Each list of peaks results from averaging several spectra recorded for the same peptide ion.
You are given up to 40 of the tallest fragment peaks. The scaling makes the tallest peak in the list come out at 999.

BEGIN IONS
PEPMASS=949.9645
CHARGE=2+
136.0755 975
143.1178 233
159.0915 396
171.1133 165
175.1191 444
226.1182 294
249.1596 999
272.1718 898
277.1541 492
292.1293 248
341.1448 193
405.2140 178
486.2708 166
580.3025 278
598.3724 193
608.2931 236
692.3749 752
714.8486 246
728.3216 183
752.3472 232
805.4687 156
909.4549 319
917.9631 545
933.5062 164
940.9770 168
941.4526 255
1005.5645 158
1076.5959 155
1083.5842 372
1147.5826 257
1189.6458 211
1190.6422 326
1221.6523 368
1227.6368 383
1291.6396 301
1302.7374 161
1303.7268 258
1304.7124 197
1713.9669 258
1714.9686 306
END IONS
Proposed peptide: GIWNHGSPLFM(+15.99)EIEPR (probable)
Elemental formula: C86H127N23O24S
Monoisotopic mass: 1897.9145 Da
Explained intensity: 40%
Order not shown by the fragments: G1-I2, W3-N4, G6-S7, P8-E14
Fragment annotation: [(143.12, "a2"), (159.09, "imm. W"), (171.11, "b2"), (175.12, "y1"), (272.17, "y2"), (580.30, "a5"), (608.29, "b5"), (714.85, "y12++"), (752.35, "b7"), (917.96, "precursor-CH4SO++"), (941.45, "precursor-NH3++"), (1083.58, "y9-CH4SO"), (1147.58, "y9"), (1227.64, "y11-CH4SO"), (1291.64, "y11")]

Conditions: The sample was sourced from Escherichia coli. The experiment used HCD for fragmentation.